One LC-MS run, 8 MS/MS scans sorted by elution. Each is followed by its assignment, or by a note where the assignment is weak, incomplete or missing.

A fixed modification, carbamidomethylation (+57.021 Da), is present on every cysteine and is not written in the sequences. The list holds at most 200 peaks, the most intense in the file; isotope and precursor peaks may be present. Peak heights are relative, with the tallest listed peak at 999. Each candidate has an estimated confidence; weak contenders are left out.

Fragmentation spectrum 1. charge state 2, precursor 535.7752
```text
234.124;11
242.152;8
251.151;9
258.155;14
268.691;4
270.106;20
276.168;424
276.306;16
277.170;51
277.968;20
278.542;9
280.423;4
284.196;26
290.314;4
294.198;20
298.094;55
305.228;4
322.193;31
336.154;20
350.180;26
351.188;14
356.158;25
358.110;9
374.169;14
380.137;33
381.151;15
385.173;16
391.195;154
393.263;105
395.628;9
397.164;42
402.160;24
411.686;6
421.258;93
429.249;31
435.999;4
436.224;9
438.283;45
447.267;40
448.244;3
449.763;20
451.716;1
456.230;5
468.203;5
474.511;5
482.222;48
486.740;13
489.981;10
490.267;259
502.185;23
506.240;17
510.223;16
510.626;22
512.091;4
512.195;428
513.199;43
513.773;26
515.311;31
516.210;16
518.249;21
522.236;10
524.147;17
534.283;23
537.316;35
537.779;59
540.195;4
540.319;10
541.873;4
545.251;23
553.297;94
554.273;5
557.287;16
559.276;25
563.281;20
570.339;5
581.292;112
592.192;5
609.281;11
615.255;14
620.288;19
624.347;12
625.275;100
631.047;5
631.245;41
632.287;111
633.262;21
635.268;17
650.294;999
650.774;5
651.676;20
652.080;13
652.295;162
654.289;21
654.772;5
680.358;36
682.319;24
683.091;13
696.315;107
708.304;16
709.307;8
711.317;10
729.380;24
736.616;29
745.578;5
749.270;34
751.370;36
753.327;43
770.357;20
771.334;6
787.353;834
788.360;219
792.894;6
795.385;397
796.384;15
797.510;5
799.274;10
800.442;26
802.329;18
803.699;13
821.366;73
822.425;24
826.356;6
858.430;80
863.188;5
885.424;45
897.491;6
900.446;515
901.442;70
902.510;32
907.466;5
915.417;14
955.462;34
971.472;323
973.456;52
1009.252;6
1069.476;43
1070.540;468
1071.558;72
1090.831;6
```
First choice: VALHCVDTR, 99%
Molecular formula: C44H75N15O14S; Monoisotopic mass: 1069.5339 Da; Precursor error: +1.9 ppm; Cleavages seen: 7 of 8; Precursor neutral mass: 1069.536 Da
Ions assigned: y2 +TR = 276.168, y3 +D = 391.195, y4 +V = 490.267, y5 +C = 650.294, y6 +H = 787.353, y7 +L = 900.446, y8 +A = 971.472, b3 +VAL = 284.196, b4 +H = 421.258, b5 +C = 581.292, b6 +V = 680.358, b7 +D = 795.385, y2-H2O = 258.155, y3-NH3 = 374.169, y5-H2O = 632.287, y5-NH3 = 633.262, y6-H2O 2+ = 385.173, b5-H2O = 563.281, a4 = 393.263, a5 = 553.297, precursor = 1070.540, internal LH = 251.151, internal HCV = 397.164, internal ALHC = 482.222, internal HCVD = 512.195, y2 13C = 277.170, internal HCVD 13C = 513.199, y6 13C = 788.360, b7 13C = 796.384, y7 13C = 901.442

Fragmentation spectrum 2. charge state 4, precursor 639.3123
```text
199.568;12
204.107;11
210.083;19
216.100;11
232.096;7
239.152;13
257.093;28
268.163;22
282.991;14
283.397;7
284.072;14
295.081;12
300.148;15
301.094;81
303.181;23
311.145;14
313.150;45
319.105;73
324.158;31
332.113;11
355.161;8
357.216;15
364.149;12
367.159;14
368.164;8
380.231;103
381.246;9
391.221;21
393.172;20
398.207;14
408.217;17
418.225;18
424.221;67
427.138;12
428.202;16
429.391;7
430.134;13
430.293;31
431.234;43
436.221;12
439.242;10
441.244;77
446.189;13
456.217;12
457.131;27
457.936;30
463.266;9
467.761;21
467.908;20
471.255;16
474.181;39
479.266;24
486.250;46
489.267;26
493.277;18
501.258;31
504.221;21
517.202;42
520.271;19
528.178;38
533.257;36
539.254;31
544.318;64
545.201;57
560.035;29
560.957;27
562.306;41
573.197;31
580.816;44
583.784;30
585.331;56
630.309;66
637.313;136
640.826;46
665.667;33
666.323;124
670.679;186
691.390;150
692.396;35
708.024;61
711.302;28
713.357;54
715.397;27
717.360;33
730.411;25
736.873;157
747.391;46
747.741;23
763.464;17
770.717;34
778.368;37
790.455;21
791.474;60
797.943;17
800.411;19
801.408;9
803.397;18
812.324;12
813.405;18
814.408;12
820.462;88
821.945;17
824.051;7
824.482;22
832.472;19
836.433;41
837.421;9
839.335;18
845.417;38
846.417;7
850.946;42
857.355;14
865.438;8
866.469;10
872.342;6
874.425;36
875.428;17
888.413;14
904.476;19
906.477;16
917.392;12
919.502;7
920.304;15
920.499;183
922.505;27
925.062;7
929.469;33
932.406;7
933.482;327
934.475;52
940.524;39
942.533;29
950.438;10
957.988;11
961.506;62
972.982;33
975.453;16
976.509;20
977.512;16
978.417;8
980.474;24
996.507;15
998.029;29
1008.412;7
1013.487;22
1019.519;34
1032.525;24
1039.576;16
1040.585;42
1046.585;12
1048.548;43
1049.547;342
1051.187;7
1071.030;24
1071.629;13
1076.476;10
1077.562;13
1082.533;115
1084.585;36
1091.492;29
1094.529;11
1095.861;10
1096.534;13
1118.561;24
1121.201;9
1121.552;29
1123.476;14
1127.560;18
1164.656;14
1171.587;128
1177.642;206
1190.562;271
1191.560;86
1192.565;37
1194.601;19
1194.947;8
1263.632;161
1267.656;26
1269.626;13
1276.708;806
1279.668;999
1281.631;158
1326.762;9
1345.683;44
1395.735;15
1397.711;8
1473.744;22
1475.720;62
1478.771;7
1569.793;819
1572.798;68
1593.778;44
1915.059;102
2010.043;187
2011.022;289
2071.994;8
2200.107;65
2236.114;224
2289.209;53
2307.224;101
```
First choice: CSAPEPSQKPPGKPCPGLAYEQR, 90%
Molecular formula: C109H172N32O35S2; Monoisotopic mass: 2553.2104 Da; Precursor error: +3.8 ppm; Cleavages seen: 12 of 22; Precursor neutral mass: 2553.220 Da
Ions assigned: y2 +QR = 303.181, y5 +AYE = 666.323, y7 +GL = 836.433, y8 +P = 933.482, y10 +PC = 1190.562, y13 2+ +PGK = 736.873, y14 +P = 1569.793, y18 = 2010.043, y18 3+ = 670.679, y20 +PE = 2236.114, y20 2+ = 1118.561, b3 +CSA = 319.105, b5 +PE = 545.201, b8 +PSQ = 857.355, b17 2+ = 888.413, b18 3+ +L = 630.309, b19 2+ +A = 980.474, y9-NH3 = 1076.476, y16-H2O 2+ = 904.476, y18-H2O 2+ = 996.507, b3-H2O = 301.094, b8-H2O = 839.335, internal PSQ = 313.150, internal PEP = 324.158, internal AYE = 364.149, internal KPPG = 380.231, internal PSQK = 441.244, internal PPGKPC = 637.313, y10 13C = 1191.560, y10 13C2 = 1192.565
Probably co-isolated: VKEEVFIQQR/2 at m/z 638.36, with b3 = 357.216, y3 = 431.234, y4 = 544.318, y5 = 691.390, y6 = 790.455, y7 = 919.502, y8 = 1048.548

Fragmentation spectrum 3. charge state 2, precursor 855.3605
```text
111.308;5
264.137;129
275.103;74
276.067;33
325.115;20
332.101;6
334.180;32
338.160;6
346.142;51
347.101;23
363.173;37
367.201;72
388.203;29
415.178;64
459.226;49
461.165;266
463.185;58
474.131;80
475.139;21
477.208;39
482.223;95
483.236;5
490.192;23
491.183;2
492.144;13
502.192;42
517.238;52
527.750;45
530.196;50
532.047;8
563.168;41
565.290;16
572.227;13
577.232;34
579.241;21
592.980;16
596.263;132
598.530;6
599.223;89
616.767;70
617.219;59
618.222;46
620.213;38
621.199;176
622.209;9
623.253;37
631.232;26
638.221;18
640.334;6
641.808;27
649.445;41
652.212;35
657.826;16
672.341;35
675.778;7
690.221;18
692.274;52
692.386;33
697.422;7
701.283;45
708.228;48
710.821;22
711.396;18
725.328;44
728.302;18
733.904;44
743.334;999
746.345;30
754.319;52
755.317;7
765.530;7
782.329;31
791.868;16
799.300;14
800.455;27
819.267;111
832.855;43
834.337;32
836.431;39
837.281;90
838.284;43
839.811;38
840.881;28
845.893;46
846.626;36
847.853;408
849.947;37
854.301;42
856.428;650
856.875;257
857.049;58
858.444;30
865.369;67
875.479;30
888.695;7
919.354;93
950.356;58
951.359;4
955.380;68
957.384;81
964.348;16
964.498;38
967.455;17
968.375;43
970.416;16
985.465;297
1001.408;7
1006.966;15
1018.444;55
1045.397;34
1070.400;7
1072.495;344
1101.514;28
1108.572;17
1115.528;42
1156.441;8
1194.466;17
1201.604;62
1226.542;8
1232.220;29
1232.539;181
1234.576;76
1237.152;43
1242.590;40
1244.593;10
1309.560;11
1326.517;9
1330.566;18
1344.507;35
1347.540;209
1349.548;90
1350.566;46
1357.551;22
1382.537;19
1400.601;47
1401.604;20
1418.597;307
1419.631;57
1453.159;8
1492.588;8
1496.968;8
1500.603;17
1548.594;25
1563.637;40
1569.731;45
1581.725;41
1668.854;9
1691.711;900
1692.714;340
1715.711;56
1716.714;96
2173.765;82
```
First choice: QYADCSEIFNDGYK, 99%
Molecular formula: C74H104N18O27S; Monoisotopic mass: 1708.7039 Da; Precursor error: +1.5 ppm; Cleavages seen: 9 of 13; Precursor neutral mass: 1708.706 Da
Ions assigned: y3 +GYK = 367.201, y4 +D = 482.223, y5 +N = 596.263, y6 +F = 743.334, y8 +EI = 985.465, y9 +S = 1072.495, y10 +C = 1232.539, y10 2+ = 616.767, y11 +D = 1347.540, y12 +A = 1418.597, b3 +QYA = 363.173, b5 +DC = 638.221, y5-NH3 = 579.241, y6-H2O = 725.328, y8-H2O = 967.455, y9-H2O 2+ = 527.750, y12-H2O = 1400.601, y12-NH3 2+ = 701.283, y13-H2O = 1563.637, y13-H2O 2+ = 782.329, b2-NH3 = 275.103, b3-NH3 = 346.142, b4-NH3 = 461.165, b5-H2O = 620.213, b5-NH3 = 621.199, b6-NH3 = 708.228, b7-NH3 = 837.281, b8-NH3 = 950.356, b11-NH3 = 1326.517, b12-H2O = 1382.537, a2 = 264.137, internal DC = 276.067, internal ADC = 347.101, internal DCSE = 492.144, b7-NH3 13C = 838.284, b8-NH3 13C = 951.359, y12-H2O 13C = 1401.604

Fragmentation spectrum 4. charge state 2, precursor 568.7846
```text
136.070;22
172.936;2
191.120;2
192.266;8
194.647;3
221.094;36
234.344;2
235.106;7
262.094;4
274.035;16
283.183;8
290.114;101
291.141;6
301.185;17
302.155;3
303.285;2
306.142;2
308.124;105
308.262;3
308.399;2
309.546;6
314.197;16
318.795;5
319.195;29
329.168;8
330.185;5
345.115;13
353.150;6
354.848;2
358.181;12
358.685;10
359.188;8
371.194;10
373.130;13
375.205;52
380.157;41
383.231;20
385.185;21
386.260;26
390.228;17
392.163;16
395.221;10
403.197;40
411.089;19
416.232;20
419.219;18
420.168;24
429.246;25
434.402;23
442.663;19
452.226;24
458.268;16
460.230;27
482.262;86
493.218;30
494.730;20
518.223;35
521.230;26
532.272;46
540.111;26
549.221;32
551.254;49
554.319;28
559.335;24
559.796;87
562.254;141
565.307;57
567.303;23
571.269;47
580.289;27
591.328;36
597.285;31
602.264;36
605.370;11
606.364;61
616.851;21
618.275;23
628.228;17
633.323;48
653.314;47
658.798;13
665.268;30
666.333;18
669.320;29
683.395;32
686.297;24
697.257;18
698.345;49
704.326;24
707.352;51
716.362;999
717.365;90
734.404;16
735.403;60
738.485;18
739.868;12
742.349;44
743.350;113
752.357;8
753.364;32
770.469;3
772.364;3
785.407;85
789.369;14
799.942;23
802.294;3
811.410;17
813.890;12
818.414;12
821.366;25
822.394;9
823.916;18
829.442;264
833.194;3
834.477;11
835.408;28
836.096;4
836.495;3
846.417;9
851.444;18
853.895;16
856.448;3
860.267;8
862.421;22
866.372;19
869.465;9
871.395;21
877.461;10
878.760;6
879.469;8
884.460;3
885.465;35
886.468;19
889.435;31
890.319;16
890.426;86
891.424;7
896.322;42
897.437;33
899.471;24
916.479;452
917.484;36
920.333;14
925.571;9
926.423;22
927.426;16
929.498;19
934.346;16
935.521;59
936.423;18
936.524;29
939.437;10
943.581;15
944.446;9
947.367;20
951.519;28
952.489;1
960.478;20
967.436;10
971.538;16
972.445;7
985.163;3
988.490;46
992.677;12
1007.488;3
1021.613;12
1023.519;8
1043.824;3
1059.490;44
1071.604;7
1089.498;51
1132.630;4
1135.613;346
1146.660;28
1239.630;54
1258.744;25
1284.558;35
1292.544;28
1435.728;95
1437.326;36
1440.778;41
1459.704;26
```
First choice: GYSIFSYATK, 99%
Molecular formula: C54H77N11O16; Monoisotopic mass: 1135.5550 Da; Precursor error: -0.3 ppm; Cleavages seen: 5 of 9; Precursor neutral mass: 1135.555 Da
Ions assigned: y3 +ATK = 319.195, y4 +Y = 482.262, y6 +FS = 716.362, y7 +I = 829.442, y8 +S = 916.479, b2 +GY = 221.094, b3 +S = 308.124, y3-H2O = 301.185, y6-H2O = 698.345, b3-H2O = 290.114, b4-H2O = 403.197, b8-H2O = 871.395, b9-H2O = 972.445, y6 13C = 717.365, y8 13C = 917.484

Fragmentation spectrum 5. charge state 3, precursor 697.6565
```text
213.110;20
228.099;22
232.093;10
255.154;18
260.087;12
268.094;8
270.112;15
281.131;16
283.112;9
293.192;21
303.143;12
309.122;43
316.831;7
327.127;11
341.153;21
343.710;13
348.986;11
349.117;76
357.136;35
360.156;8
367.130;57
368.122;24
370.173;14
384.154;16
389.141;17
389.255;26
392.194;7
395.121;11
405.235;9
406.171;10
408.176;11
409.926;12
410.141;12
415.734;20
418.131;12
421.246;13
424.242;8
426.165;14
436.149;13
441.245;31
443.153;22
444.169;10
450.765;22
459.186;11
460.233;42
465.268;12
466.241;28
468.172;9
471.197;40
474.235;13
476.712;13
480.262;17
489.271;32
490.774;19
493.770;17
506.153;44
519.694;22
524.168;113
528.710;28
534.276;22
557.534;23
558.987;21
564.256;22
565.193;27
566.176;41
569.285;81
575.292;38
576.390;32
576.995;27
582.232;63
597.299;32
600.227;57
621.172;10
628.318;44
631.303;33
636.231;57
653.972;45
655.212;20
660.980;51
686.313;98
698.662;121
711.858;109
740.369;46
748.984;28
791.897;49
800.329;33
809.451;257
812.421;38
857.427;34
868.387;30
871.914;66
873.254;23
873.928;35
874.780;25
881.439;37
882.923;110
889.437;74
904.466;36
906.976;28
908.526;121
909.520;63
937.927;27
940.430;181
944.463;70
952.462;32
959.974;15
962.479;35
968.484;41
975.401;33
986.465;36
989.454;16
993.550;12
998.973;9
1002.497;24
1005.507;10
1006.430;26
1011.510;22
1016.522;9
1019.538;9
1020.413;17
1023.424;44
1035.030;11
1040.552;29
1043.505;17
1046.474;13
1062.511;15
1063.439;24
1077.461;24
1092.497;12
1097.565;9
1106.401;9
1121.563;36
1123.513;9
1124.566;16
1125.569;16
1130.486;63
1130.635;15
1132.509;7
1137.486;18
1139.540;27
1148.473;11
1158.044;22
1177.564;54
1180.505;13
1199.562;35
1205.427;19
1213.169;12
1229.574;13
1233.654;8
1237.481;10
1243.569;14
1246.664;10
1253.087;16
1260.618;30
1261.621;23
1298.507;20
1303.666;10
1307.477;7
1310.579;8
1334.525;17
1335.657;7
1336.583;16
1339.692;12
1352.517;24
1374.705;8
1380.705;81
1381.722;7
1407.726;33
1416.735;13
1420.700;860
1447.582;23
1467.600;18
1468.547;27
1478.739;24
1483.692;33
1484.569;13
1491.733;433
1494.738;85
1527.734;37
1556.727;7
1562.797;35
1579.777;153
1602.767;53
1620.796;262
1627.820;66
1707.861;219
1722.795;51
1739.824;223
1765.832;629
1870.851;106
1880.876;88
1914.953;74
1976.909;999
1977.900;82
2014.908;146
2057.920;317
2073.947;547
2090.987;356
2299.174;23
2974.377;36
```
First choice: NPDGSEAPWCFTLRPGMR, 99%
Molecular formula: C90H135N27O27S2; Monoisotopic mass: 2089.9462 Da; Precursor error: +0.7 ppm; Cleavages seen: 11 of 17; Precursor neutral mass: 2089.948 Da
Ions assigned: y4 = 460.233, y7 2+ +TLR = 415.734, y8 2+ +F = 489.271, y9 2+ +C = 569.285, y11 +PW = 1420.700, y12 +A = 1491.733, y13 +E = 1620.796, y15 2+ +GS = 882.923, y16 2+ +D = 940.430, y17 +P = 1976.909, b3 +NPD = 327.127, b4 +G = 384.154, b6 +SE = 600.227, y8-H2O 2+ = 480.262, y13-H2O = 1602.767, b3-H2O = 309.122, b4-NH3 = 367.130, internal DGS = 260.087, internal PWC = 444.169, y17 13C = 1977.900

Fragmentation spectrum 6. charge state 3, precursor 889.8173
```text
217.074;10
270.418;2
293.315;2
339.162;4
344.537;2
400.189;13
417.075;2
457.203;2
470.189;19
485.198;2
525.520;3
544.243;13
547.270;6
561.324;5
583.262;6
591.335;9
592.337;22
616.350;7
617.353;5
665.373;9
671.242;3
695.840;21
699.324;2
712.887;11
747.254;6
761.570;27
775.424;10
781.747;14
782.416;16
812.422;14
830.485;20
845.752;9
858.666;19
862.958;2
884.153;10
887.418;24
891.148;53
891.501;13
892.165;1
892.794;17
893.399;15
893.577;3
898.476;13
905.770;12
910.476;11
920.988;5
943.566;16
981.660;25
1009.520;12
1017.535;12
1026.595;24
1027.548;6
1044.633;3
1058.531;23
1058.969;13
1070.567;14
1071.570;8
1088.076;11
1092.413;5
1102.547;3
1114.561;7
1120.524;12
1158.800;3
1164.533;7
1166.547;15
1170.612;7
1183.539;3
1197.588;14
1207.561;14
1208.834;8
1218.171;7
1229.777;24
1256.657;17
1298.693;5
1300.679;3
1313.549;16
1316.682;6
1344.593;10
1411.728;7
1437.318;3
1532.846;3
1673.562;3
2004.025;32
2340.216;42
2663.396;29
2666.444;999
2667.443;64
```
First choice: TLLAEHHITNLGWHTLTLPSSGLR, 90%
Molecular formula: C120H191N35O34; Monoisotopic mass: 2666.4293 Da; Precursor error: +0.3 ppm; Cleavages seen: 10 of 23; Precursor neutral mass: 2666.430 Da
Ions assigned: y6 = 616.350, y8 +TL = 830.485, y9 +L = 943.566, y11 2+ +HT = 591.335, y13 2+ +GW = 712.887, y19 2+ = 1070.567, y21 +AE = 2340.216, y21 2+ = 1170.612, b6 = 665.373, b12 = 1300.679, b14 2+ +WH = 812.422, b15 2+ +T = 862.958, y10-H2O = 1026.595, y22-H2O 2+ = 1218.171, b16-H2O 2+ = 910.476, b18-H2O 2+ = 1017.535, precursor-NH3 3+ = 884.153, precursor = 2667.443, y6 13C = 617.353

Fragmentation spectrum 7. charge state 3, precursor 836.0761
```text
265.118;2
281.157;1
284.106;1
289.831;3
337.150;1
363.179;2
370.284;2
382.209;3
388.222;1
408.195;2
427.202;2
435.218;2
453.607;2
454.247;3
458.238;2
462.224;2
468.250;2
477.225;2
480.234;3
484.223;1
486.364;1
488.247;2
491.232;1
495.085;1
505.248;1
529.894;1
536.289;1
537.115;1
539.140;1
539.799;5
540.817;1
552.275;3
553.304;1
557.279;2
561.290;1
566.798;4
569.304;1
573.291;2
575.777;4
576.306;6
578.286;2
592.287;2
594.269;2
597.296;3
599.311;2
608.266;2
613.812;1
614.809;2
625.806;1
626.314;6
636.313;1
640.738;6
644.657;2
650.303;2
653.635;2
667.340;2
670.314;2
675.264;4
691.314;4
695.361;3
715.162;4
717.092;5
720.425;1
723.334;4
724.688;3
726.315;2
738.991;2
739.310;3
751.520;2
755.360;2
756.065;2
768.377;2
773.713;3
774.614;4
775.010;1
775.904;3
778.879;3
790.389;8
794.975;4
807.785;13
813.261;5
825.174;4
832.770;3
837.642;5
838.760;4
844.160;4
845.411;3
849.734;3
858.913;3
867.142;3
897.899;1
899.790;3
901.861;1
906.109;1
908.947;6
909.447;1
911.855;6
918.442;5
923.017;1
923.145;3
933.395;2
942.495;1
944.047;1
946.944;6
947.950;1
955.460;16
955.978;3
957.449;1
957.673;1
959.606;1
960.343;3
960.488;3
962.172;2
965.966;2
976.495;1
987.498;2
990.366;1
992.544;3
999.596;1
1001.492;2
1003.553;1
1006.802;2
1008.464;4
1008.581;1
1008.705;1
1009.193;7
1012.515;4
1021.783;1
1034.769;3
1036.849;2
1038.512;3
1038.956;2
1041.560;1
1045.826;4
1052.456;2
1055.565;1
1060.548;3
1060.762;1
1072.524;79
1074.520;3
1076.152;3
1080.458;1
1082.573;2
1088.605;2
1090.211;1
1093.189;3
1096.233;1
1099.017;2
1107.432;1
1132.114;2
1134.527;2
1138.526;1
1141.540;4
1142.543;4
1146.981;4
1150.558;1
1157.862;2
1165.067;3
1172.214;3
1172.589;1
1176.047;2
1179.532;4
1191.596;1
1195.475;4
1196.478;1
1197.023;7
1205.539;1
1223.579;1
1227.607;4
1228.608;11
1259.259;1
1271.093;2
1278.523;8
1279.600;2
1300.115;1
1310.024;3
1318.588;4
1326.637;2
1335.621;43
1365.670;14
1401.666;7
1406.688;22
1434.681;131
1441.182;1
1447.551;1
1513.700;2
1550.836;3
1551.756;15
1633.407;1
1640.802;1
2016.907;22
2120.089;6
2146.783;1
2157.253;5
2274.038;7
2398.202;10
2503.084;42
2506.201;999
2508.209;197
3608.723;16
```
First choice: (-17.03)-QPQFISRDWHGVPGQVDAAMAGR, 60%; or another sequence or form, 40%
Precursor neutral mass: 2505.206 Da
Ions assigned: y5 = 505.248, y7 +DA = 691.314, y8 +V = 790.389, y9 +Q = 918.442, y11 +PG = 1072.524, y13 +GV = 1228.608, y13 2+ = 614.809, y14 +H = 1365.670, y15 +W = 1551.756, b3 +(-17.03)-QPQ = 337.150, b4 +F = 484.223, b5 +I = 597.296, b8 +SRD = 955.460, b9 +W = 1141.540, b11 +HG = 1335.621, b12 +V = 1434.681, b15 2+ +PGQ = 858.913, b17 2+ +VD = 965.966, b18 2+ +A = 1001.492, y10-H2O = 957.449, y18-NH3 2+ = 946.944, b11-NH3 = 1318.588, a5 = 569.304, a12 = 1406.688, precursor = 2506.201, b9 13C = 1142.543

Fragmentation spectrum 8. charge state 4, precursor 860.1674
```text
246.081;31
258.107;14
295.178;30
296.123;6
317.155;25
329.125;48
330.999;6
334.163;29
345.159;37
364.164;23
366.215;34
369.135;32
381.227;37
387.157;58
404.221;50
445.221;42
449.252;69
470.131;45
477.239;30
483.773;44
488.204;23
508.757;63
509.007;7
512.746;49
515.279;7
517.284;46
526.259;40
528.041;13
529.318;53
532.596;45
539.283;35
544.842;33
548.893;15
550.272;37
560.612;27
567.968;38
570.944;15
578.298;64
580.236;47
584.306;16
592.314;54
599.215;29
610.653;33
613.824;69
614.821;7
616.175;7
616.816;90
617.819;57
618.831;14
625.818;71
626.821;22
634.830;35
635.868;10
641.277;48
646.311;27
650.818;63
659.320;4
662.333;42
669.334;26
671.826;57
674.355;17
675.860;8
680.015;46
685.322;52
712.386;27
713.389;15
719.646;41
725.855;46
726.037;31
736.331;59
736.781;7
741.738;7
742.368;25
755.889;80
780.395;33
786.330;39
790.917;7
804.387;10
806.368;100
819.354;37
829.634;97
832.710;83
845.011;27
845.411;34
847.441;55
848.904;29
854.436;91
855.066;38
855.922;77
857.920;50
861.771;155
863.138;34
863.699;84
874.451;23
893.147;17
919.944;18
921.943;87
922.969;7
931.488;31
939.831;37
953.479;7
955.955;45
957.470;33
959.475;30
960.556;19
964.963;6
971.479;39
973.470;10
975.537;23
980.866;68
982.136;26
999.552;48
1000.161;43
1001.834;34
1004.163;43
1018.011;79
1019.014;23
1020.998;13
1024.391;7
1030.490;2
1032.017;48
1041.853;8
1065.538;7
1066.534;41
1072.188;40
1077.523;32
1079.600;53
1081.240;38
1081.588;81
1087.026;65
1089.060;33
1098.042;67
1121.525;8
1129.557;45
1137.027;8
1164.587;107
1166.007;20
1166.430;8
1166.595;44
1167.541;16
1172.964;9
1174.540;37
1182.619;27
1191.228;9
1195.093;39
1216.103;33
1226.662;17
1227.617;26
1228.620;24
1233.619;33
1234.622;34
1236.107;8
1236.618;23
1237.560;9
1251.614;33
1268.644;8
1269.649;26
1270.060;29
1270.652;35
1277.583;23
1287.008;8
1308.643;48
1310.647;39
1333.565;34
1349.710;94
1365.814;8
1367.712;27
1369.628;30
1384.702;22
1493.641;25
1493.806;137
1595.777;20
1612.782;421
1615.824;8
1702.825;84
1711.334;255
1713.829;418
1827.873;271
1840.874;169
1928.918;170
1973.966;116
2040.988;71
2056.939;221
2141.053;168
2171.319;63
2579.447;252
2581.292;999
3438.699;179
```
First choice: (-17.03)-QTNVLM(+15.99)HFPLSLESQTPSSDPLSCQFLHPK, 90%
Molecular formula: C152H233N39O48S2; Monoisotopic mass: 3436.6432 Da; Precursor error: -0.8 ppm; Cleavages seen: 9 of 29; Precursor neutral mass: 3436.640 Da
Ions assigned: y3 +HPK = 381.227, y8 2+ = 508.757, y10 +PL = 1226.662, y10 2+ = 613.824, y14 = 1612.782, y15 +T = 1713.829, y17 +SQ = 1928.918, y17 2+ = 964.963, y20 2+ +SLE = 1129.557, y22 2+ +PL = 1234.622, b5 = 539.283, y11-H2O 2+ = 662.333, y14-NH3 = 1595.777, y15-NH3 2+ = 848.904, y17-H2O 2+ = 955.955, y19-NH3 2+ = 1077.523, b7-NH3 = 806.368, b17-NH3 2+ = 953.479, precursor-NH3 4+ = 855.922

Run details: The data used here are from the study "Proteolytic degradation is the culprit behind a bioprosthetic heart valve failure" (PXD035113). organism=Homo sapiens. Leaflet tissue homogenised in T-PER with protease inhibitors, acetone precipitation, urea, DTT/iodoacetamide, trypsin digestion, C18 ZipTip desalting; nanoUHPLC C18 (Bruker Fifteen column), timsTOF Pro DDA-PASEF, positive mode. Proteolysis: trypsin.